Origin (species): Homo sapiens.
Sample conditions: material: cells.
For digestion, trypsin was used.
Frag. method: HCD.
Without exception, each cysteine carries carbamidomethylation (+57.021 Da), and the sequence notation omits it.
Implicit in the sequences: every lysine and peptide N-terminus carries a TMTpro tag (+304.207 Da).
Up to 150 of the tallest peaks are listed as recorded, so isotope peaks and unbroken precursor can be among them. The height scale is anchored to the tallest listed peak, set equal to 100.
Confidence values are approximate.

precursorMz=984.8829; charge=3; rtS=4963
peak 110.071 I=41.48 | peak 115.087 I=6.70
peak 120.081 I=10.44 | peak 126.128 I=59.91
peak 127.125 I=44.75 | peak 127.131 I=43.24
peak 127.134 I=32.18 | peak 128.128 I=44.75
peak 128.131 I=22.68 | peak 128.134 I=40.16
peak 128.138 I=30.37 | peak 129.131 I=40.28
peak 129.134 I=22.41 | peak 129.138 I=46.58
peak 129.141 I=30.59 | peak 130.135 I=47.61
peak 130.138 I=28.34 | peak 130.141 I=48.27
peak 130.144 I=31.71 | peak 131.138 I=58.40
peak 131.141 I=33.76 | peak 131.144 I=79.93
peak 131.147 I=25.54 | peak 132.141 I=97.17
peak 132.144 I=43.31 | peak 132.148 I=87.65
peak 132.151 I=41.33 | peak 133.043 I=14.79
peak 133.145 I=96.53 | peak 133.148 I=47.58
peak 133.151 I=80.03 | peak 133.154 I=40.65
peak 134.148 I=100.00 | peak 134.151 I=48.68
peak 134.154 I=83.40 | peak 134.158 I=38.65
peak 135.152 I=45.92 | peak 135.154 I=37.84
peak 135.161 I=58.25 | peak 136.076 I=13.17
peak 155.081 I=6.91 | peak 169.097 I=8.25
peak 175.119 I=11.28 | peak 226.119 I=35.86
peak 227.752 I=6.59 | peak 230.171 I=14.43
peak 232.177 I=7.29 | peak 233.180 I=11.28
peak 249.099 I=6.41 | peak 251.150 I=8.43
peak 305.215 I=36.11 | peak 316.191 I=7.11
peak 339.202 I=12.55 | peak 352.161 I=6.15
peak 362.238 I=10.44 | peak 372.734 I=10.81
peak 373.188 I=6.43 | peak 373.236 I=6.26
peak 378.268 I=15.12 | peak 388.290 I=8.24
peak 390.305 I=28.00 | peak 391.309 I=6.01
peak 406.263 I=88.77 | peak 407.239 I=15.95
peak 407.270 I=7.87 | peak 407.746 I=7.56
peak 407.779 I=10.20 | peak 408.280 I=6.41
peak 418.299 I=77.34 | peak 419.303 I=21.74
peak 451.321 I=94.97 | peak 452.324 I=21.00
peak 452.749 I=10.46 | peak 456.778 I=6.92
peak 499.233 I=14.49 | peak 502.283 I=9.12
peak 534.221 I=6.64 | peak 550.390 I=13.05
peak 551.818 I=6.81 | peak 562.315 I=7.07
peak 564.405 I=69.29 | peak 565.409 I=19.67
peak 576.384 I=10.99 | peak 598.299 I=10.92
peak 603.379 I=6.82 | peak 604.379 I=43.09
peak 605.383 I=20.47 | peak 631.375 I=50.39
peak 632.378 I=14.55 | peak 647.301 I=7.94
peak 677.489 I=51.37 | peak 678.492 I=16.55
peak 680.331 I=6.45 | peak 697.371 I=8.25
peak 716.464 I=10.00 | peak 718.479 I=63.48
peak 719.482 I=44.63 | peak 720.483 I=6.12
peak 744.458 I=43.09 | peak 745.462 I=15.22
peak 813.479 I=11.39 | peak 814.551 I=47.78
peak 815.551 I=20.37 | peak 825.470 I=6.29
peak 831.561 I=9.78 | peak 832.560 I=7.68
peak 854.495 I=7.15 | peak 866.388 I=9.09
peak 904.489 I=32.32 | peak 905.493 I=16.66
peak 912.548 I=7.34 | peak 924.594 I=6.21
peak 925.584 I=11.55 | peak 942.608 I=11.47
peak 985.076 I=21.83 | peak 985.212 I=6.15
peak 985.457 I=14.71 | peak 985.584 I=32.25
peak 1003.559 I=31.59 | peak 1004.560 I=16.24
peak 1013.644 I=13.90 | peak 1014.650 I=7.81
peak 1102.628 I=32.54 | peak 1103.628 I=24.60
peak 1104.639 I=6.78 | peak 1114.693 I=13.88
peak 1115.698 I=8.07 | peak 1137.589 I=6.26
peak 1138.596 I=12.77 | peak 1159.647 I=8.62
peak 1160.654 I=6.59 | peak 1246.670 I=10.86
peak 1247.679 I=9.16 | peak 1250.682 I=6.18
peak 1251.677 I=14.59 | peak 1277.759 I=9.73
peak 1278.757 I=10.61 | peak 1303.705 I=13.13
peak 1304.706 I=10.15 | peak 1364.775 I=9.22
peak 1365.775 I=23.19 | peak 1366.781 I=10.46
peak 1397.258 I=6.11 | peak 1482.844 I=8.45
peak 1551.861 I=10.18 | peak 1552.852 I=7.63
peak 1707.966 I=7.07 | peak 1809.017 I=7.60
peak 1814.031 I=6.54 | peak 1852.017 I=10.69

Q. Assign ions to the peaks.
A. y1 +K at 451.321, y2 +L at 564.405, y3 +L at 677.489, y4 +H at 814.551, y4²⁺ at 407.779, y5 +Q at 942.608, y6 +A at 1013.644, y7 +T at 1114.693, y8 +Y at 1277.759, y12²⁺ at 825.470, b1 +T at 406.263, b3 +PQ at 631.375, b4 +I at 744.458, b5 +C at 904.489, b6 +V at 1003.559, b7 +V at 1102.628, b8 +G at 1159.647, b9 +S at 1246.670, b10 +G at 1303.705, y5-NH3 at 925.584, a1 at 378.268, a3 at 603.379, a4 at 716.464, int. GP at 155.081, int. PA at 169.097, int. PQ at 226.119, int. HL at 251.150, int. PQI at 339.202, int. ICV at 373.188, int. PQIC at 499.233, int. PQICV at 598.299, int. PQICVV at 697.371, immonium H at 110.071, immonium F at 120.081, immonium C(cam) at 133.043, immonium Y at 136.076, tag ion at 305.215, reporter at 126.128, reporter at 127.125, reporter at 127.131, reporter at 127.134, reporter at 128.128, reporter at 128.131, reporter at 128.134, reporter at 128.138, reporter at 129.131, reporter at 129.134, reporter at 129.138, reporter at 129.141, reporter at 130.135, reporter at 130.138, reporter at 130.141, reporter at 130.144, reporter at 131.138, reporter at 131.141, reporter at 131.144, reporter at 131.147, reporter at 132.141, reporter at 132.144, reporter at 132.148, reporter at 132.151, reporter at 133.145, reporter at 133.148, reporter at 133.151, reporter at 133.154, reporter at 134.148, reporter at 134.151, reporter at 134.154, reporter at 134.158, reporter at 135.152, reporter at 135.154, reporter at 135.161, b1 13C at 407.270, y4²⁺ 13C at 408.280, y1 13C at 452.324, y2 13C at 565.409, b3 13C at 632.378, y3 13C at 678.492, b4 13C at 745.462, y4 13C at 815.551, b5 13C at 905.493, b6 13C at 1004.560, y6 13C at 1014.650, b7 13C at 1103.628, b7 13C2 at 1104.639, y7 13C at 1115.698, b8 13C at 1160.654, b9 13C at 1247.679, y8 13C at 1278.757, b10 13C at 1304.706

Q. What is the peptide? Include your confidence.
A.
1) TPQICVVGSGPAGFYTAQHLLK - firm

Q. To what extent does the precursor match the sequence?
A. Error +2.7 ppm vs. calculated m/z 984.8802.